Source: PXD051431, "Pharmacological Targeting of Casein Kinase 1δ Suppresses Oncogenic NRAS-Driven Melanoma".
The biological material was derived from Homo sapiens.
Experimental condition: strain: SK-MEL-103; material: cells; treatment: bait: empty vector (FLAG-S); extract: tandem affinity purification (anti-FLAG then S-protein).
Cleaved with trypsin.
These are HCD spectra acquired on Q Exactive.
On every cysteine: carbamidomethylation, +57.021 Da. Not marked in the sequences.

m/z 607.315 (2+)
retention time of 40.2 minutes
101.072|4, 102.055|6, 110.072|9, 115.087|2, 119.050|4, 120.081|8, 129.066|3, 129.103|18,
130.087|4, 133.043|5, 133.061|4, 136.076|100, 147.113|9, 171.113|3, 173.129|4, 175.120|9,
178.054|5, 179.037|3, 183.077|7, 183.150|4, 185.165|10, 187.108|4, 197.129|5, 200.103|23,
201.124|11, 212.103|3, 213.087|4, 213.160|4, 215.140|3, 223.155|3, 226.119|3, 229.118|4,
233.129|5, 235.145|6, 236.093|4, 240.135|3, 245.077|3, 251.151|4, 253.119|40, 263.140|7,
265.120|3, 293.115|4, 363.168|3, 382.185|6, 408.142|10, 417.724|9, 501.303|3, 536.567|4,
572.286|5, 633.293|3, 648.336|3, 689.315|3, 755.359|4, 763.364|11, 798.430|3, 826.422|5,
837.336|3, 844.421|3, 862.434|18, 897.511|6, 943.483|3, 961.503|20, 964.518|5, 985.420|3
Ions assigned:
- 253.12: y2 +YA
- 501.30: b5
- 648.34: b6 +M(+15.99)
- 763.36: b7 +D
- 382.19: b7²⁺
- 862.43: b8 +V
- 961.50: b9 +V
- 798.43: b8-CH4SO
- 844.42: b8-H2O
- 943.48: b9-H2O
- 173.13: TV-CO internal
- 201.12: TV internal
- 235.15: VY-CO internal
- 263.14: VY internal
- 136.08: immonium Y
Best match: KTVTAM(+15.99)DVVYA (confidence 99%)
Modifications: oxidation on M6
Matched intensity: 48%
Backbone bonds with an ion: 5 of 10
Organism: Homo sapiens